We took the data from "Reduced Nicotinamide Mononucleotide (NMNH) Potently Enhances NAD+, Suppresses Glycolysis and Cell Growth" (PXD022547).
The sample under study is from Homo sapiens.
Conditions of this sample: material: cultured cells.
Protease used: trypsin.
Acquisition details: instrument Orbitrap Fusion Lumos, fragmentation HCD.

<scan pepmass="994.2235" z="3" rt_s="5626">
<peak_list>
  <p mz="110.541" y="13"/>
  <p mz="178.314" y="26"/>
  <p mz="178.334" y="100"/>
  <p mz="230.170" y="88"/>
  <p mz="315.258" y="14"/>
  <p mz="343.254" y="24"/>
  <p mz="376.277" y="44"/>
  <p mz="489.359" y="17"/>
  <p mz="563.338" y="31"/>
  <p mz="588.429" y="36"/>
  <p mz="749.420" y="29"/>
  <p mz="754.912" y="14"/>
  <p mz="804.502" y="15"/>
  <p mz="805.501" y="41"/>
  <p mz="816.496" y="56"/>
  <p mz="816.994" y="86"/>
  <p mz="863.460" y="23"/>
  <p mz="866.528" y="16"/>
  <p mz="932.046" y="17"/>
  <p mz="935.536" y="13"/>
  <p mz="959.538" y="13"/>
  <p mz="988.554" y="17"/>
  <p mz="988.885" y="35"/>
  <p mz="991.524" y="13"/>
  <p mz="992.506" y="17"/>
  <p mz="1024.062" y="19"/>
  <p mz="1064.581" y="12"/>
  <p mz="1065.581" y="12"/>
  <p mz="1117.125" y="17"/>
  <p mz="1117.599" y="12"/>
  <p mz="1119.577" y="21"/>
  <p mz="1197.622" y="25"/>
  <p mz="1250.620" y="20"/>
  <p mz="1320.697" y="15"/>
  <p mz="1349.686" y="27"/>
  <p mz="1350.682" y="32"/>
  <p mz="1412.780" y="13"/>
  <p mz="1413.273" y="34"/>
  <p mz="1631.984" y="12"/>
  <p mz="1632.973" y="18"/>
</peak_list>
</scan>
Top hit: [TMT6plex]-LGYWNQQMVPIK[TMT6plex]EMTDVLK[TMT6plex]
Confidence in the match: firm, 99%
Mods: a TMT 6/10/11-plex tag on the N-terminus, a TMT 6/10/11-plex tag on K12 and a TMT 6/10/11-plex tag on K19 | Elemental formula: C128[13C]12H225N28[15N]3O35S2 | Monoisotopic mass: 2979.6534 Da | Mass error: -1.6 ppm | Bond coverage: 14 of 18 | Source protein: Transcription elongation factor SPT5 (SUPT5H, O00267) | Organism: Homo sapiens | Observed mass: 2979.649 Da | Residues whose order the peaks leave open: G2-Y3, P10-K12, T15-D16
Fragment annotation: cleaved tag = 230.170, a1 = 315.258, b1 = 343.254, y1 = 376.277, y2 = 489.359, b3 = 563.338, y3 = 588.429, b4 = 749.420, y5 = 804.502, y10(2+) = 816.496, y10(2+) iso1 = 816.994, b5 = 863.460, y6 = 935.536, parent-NH3(3+) = 988.554, parent-NH3(3+) iso1 = 988.885, b6 = 991.524, y7 = 1064.581, y7 iso1 = 1065.581, b7 = 1119.577, b8 = 1250.620, b9 = 1349.686, b9 iso1 = 1350.682, y10 = 1631.984